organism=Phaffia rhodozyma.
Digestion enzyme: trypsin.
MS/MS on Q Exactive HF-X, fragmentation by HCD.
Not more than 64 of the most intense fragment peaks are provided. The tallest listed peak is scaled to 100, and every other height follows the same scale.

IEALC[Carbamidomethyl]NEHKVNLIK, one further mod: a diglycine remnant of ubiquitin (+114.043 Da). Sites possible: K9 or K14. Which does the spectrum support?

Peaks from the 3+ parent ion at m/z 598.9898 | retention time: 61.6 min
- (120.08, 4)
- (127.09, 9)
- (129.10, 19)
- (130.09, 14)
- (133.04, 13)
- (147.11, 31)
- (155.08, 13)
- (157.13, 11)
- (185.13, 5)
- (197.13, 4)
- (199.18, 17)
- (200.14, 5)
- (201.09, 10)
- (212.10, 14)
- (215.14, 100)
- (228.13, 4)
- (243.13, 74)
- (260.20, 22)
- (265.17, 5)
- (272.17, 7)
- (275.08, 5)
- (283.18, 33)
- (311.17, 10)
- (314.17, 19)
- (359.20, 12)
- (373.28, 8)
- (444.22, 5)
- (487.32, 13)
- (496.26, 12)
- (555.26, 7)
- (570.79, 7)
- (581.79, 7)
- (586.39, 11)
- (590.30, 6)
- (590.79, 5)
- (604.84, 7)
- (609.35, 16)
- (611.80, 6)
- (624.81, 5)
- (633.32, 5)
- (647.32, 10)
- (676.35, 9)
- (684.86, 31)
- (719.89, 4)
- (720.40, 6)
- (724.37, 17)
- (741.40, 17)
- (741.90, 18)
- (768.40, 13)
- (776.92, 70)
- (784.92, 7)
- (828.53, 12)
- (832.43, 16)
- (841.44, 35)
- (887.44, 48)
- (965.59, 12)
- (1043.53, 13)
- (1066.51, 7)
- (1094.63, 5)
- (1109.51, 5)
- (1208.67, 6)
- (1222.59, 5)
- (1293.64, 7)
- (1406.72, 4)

K9 carries the modification: IEALC[Carbamidomethyl]NEHK[GG]VNLIK. Supporting ion data: y1 at 147.11, y2 at 260.20 and y5 at 586.39. Fit: K9, not K14.

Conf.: firm
Annotation: {"y1-H2O": 129.10, "y1-NH3": 130.09, "immonium C(cam)": 133.04, "y1": 147.11, "int AL-CO": 157.13, "int AL": 185.13, "int NL-CO": 200.14, "int EA": 201.09, "a2": 215.14, "int NL": 228.13, "b2": 243.13, "y2": 260.20, "int C[Carbamidomethyl]N": 275.08, "b3": 314.17, "y3": 373.28, "y4": 487.32, "y5": 586.39, "y9++": 604.84, "y10-NH3++": 676.35, "y10++": 684.86, "y11++": 741.40, "y11++ iso1": 741.90, "y12-NH3++": 768.40, "y12++": 776.92, "y6": 828.53, "y13-H2O++": 832.43, "y13++": 841.44, "y7": 965.59, "y8": 1094.63, "y9": 1208.67}